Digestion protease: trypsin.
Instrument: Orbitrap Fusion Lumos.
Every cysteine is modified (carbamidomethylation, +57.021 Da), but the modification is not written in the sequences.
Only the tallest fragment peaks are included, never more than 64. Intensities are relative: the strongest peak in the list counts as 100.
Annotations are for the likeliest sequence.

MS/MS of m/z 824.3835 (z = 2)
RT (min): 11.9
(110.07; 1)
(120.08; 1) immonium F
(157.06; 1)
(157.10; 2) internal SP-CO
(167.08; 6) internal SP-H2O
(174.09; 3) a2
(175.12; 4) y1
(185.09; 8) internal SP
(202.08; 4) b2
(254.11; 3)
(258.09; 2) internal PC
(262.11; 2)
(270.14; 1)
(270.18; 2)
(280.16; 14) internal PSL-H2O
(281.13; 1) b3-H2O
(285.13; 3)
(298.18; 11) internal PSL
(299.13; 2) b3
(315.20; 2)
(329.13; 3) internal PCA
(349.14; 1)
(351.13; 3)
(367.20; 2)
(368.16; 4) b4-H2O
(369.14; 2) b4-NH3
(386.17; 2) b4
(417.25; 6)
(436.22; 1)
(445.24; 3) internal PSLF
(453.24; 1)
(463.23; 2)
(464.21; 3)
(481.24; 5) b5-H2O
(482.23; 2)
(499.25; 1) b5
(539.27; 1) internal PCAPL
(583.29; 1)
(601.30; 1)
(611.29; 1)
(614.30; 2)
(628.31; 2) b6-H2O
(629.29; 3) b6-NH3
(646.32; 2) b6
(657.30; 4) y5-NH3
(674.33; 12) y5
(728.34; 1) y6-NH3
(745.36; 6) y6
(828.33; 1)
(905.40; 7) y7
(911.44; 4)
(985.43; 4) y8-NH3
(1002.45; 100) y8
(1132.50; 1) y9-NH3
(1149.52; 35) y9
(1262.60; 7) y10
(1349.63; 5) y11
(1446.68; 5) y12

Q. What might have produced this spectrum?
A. NSPSLFPCAPLCER, 99%

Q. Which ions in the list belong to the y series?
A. y1, y5, y6, y7, y8, y9, y10, y11 and y12.

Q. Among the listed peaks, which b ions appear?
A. b2, b3, b4, b5 and b6.